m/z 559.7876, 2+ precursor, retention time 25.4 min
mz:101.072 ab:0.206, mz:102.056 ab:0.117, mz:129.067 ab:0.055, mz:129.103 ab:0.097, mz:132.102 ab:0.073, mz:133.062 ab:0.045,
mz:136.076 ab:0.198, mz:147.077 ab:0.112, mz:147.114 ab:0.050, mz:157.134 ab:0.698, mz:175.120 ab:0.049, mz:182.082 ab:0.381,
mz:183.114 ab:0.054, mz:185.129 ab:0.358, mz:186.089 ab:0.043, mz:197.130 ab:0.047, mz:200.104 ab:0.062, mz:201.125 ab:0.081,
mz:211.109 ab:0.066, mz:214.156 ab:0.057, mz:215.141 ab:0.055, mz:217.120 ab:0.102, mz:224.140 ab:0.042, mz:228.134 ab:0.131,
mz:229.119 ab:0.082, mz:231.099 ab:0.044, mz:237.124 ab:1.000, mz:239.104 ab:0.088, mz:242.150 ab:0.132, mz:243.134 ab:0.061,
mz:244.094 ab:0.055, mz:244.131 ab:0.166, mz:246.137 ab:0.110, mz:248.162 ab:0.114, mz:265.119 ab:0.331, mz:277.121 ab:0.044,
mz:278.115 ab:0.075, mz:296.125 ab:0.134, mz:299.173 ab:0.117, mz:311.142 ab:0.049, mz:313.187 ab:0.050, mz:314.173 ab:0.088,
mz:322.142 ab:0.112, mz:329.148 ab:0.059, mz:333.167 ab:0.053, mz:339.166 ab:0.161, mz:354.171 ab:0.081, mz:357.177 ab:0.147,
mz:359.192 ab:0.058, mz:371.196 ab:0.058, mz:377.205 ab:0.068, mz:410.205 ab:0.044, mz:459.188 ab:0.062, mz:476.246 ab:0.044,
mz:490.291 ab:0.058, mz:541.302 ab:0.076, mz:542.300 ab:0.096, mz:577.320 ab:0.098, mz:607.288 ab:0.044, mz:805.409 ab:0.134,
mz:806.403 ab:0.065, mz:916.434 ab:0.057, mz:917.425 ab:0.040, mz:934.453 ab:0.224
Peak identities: 102.056 = immonium E, 129.103 = y1-18, 147.114 = y1, 157.134 = a2, 185.129 = b2, 248.162 = y2, 314.173 = b3, 339.166 = internal LEN-18, 357.177 = internal LEN, 359.192 = y3-18, 377.205 = y3, 410.205 = b4-18, 490.291 = y4, 577.320 = y5, 805.409 = y7, 916.434 = y8-18, 917.425 = y8-17, 934.453 = y8
Possible identities:
1) ALENNSLETK: 99%
Modified residues: none | Formula: C46H79N13O19 | Theoretical neutral mass: 1117.5615 Da | Matched intensity: 34% | Backbone bonds with an ion: 7 of 9 | Source protein: BAT2 N-terminal domain-containing protein (AXG93_1487s1160, A0A176WN51) | Protein positions: 722-731 | Taxon: Marchantia polymorpha | Observed mass: 1117.561 Da

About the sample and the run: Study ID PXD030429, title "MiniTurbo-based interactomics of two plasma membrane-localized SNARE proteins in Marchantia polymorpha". The sample was obtained from Marchantia polymorpha. The protease used was trypsin. Mass spectrometer Q Exactive, fragmentation HCD.